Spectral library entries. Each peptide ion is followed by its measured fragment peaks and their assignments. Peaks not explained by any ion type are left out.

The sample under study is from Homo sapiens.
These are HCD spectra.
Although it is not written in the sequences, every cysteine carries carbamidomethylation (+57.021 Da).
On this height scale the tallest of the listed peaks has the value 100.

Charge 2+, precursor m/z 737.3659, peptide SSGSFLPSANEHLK
[110.07, 19] (immonium H);
[120.08, 29] (immonium F);
[129.10, 32] (y_1-H2O);
[130.09, 17] (y_1-NH3);
[147.08, 5] (a_2);
[147.11, 32] (y_1);
[157.06, 4] (b_2-H2O);
[175.07, 9] (b_2);
[214.08, 11] (b_3-H2O);
[232.09, 5] (b_3);
[260.20, 36] (y_2);
[274.12, 7] (internal GSF-H2O);
[292.13, 5] (internal GSF);
[301.11, 12] (b_4-H2O);
[319.12, 7] (b_4);
[397.26, 11] (y_3);
[438.20, 11] (a_5);
[448.18, 10] (b_5-H2O);
[448.24, 6] (y_8²⁺);
[466.19, 6] (b_5);
[499.21, 4] (internal PSANE);
[561.27, 6] (b_6-H2O);
[579.28, 4] (b_6);
[636.27, 17] (internal PSANEH);
[711.38, 6] (y_6);
[798.41, 5] (y_7);
[877.45, 8] (y_8-H2O);
[895.46, 100] (y_8);
[1008.54, 13] (y_9);
[1155.61, 4] (y_10);
[1156.62, 5] (y_10 isotope)
ID confidence: high

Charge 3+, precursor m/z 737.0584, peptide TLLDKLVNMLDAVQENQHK
[159.08, 14] (internal DA-CO);
[171.11, 10] (internal AV);
[187.07, 12] (internal DA);
[187.14, 100] (a_2);
[199.18, 45] (internal LL-CO);
[215.14, 93] (b_2);
[227.18, 22] (internal LL);
[245.13, 13] (internal ML);
[246.09, 12] (internal NM);
[284.17, 14] (y_2);
[655.32, 24] (y_5);
[765.36, 19] (y_6-H2O);
[766.35, 44] (y_6-NH3);
[783.37, 67] (y_6);
[882.44, 57] (y_7);
[897.54, 23] (b_8);
[953.48, 47] (y_8);
[1028.58, 45] (b_9);
[1068.51, 78] (y_9);
[1181.60, 20] (y_10)
ID confidence: high

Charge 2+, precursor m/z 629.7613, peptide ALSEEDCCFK
[102.06, 9] (immonium E);
[120.08, 11] (immonium F);
[129.10, 14] (y_1-H2O);
[130.09, 8] (y_1-NH3);
[133.04, 5] (immonium C(cam));
[147.11, 15] (y_1);
[157.13, 100] (a_2);
[185.13, 32] (b_2);
[189.09, 14] (internal SE-CO);
[199.07, 4] (internal SE-H2O);
[201.12, 15] (internal LS);
[217.08, 19] (internal SE);
[245.08, 3] (internal ED);
[272.16, 10] (b_3);
[294.18, 5] (y_2);
[454.21, 10] (y_3);
[614.24, 21] (y_4);
[621.25, 3] (p-NH3²⁺);
[729.27, 16] (y_5);
[858.32, 24] (y_6);
[987.36, 10] (y_7);
[1074.39, 45] (y_8)
ID confidence: high

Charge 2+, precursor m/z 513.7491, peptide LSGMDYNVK
[72.08, 13] (immonium V);
[84.08, 9] (immonium K-NH3);
[86.10, 100] (immonium L/I);
[87.06, 2] (immonium N);
[88.04, 4] (immonium D);
[104.05, 8] (immonium M);
[129.10, 12] (y_1-H2O);
[130.09, 4] (y_1-NH3);
[136.08, 5] (immonium Y);
[147.11, 6] (y_1);
[173.13, 26] (a_2);
[183.11, 1] (b_2-H2O);
[186.12, 24] (internal NV-CO);
[201.12, 13] (b_2);
[214.12, 6] (internal NV);
[240.13, 5] (b_3-H2O);
[246.18, 5] (y_2);
[258.15, 3] (b_3);
[278.11, 4] (internal YN);
[304.10, 1] (internal GMD);
[343.20, 2] (y_3-NH3);
[360.23, 8] (y_3);
[391.13, 1] (internal SGMD);
[393.14, 3] (internal DYN);
[504.74, 29] (p-H2O²⁺);
[523.29, 13] (y_4);
[638.32, 13] (y_5);
[769.35, 5] (y_6);
[826.38, 30] (y_7);
[895.40, 1] (y_8-H2O);
[896.37, 1] (y_8-NH3);
[913.41, 27] (y_8)
ID confidence: high